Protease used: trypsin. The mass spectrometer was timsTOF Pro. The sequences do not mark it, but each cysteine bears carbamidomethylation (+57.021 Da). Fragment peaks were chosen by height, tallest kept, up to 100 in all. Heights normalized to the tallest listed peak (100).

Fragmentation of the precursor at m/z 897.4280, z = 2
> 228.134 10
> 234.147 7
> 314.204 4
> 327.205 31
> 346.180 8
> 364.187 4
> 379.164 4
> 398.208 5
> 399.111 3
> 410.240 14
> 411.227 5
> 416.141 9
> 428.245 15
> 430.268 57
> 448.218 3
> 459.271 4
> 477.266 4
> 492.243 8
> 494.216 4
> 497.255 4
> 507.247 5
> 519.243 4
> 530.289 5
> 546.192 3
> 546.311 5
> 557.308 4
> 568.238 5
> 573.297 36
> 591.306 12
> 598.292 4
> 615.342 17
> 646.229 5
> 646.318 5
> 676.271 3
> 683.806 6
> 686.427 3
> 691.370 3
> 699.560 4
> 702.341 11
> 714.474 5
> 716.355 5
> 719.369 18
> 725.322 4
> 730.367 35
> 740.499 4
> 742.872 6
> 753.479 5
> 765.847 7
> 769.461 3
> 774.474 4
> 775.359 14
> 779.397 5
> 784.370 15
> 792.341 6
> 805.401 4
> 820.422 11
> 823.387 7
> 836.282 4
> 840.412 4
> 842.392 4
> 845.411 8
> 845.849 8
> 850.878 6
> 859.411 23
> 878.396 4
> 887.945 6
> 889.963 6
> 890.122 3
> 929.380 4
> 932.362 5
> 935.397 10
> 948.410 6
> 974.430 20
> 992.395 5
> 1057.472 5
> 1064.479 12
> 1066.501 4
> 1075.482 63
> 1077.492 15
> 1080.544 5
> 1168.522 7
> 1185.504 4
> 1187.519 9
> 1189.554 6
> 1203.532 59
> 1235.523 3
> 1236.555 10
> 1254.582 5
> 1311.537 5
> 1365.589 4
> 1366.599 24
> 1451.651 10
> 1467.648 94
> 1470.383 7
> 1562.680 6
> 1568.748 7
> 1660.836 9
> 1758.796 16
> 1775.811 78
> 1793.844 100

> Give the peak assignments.
234.147 = y2; 430.268 = y4; 615.342 = y6; 730.367 = y7; 859.411 = y8; 974.430 = y9; 1075.482 = y10; 1203.532 = y11; 1366.599 = y12; 683.806 = y12^2; 1467.648 = y13; 840.412 = y15^2; 228.134 = b2; 327.205 = b3; 428.245 = b4; 591.306 = b5; 719.369 = b6; 820.422 = b7; 1064.479 = b9; 1236.555 = b11; 842.392 = y8-NH3; 1057.472 = y10-H2O; 725.322 = y13-H2O^2; 775.359 = y14-NH3^2; 410.240 = b4-H2O; 411.227 = b4-NH3; 573.297 = b5-H2O; 702.341 = b6-NH3; 691.370 = a6; 1793.844 = p; 314.204 = internal-LVT; 364.187 = internal-VTY; 477.266 = internal-LVTY; 492.243 = internal-VTYQ

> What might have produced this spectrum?
NLVTYQTDEN[Deamidated]GQPVSK - 99%